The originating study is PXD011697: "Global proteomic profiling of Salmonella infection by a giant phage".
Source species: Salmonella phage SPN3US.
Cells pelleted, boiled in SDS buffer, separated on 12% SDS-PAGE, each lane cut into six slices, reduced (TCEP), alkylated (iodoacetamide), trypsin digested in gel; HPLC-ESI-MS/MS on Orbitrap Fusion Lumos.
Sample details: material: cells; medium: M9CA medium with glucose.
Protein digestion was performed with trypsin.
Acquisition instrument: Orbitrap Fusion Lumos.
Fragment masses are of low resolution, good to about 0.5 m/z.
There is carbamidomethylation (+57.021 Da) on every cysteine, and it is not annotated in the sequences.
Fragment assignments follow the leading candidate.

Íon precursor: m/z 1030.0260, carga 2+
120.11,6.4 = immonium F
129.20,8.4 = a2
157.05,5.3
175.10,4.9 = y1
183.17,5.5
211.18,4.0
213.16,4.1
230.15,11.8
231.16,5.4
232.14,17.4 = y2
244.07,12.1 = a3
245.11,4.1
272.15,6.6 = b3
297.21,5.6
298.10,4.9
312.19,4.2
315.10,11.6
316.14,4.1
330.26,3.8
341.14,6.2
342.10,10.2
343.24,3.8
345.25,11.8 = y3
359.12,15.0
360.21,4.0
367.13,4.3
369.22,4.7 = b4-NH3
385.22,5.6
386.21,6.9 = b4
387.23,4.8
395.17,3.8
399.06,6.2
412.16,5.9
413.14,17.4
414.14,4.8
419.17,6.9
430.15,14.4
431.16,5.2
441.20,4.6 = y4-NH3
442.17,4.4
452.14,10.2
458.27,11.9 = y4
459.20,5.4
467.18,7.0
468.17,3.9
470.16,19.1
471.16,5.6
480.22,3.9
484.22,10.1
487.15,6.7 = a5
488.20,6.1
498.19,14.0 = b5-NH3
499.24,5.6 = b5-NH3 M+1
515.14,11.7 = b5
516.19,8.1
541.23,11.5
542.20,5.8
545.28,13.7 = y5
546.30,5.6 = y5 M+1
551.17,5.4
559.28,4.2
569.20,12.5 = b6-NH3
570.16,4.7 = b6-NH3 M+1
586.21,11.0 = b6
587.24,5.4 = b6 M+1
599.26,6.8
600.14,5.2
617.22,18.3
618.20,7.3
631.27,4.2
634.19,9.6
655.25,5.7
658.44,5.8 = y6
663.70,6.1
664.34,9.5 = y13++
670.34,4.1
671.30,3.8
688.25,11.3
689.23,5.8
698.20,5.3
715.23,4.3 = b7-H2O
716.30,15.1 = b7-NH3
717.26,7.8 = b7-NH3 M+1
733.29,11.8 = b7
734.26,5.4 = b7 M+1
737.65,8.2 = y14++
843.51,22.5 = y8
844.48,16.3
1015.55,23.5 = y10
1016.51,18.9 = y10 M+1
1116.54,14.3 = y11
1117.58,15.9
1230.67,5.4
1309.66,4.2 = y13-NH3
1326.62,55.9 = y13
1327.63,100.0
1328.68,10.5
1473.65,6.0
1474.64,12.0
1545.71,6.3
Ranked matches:
  GVDNEAFPLTGDNALSLLGR (confidence 99%)
Chemical formula: C89H143N25O31 | Calculated mass: 2058.0382 Da | Explained intensity: 41% | Cleavages seen: 14 of 19 | Protein: Putative tail sheath protein (SPN3US_0256, G5DEZ9) | Protein positions: 46-65 | Observed mass: 2058.037 Da